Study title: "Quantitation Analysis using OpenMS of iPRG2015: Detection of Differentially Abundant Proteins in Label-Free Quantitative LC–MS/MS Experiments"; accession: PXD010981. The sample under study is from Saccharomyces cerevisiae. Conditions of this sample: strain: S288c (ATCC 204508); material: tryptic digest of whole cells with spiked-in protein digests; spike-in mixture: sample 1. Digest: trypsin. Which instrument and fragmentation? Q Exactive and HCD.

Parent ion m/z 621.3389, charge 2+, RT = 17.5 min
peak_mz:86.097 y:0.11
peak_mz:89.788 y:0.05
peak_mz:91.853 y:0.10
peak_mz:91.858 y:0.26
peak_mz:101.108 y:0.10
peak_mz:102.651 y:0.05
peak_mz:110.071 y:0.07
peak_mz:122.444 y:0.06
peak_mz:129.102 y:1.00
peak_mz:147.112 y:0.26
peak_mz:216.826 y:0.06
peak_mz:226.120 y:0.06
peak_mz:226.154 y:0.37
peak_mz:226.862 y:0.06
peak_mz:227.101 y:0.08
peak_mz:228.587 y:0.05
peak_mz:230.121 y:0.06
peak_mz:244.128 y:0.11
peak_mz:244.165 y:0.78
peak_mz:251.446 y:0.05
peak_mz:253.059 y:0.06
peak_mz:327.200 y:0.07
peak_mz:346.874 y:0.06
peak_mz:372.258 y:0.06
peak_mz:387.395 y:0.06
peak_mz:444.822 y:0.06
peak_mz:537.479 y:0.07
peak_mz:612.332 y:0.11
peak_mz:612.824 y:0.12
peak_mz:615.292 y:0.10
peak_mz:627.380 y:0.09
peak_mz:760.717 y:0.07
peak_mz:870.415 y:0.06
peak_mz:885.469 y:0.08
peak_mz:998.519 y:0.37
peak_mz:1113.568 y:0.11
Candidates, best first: {"KDLEEGPTKPK": 0.99}
PTMs: none | Molecular formula: C54H92N14O19 | Theoretical neutral mass: 1240.6663 Da | Precursor mass error: -2.5 ppm | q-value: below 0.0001 | Protein's organism: Saccharomyces cerevisiae | Precursor neutral mass: 1240.663 Da
Ions assigned: Imm-L/I at 86.097, a1 at 101.108, y1-H2O at 129.102, y1 at 147.112, b2-H2O at 226.120, y2-H2O at 226.154, b2-NH3 at 227.101, b2 at 244.128, y2 at 244.165, int. PTK at 327.200, y3 at 372.258, precursor-H2O(2+) at 612.332, precursor-NH3(2+) at 612.824, b5 at 615.292, y6 at 627.380, b8 at 870.415, y8 at 885.469, b9 at 998.519, y10 at 1113.568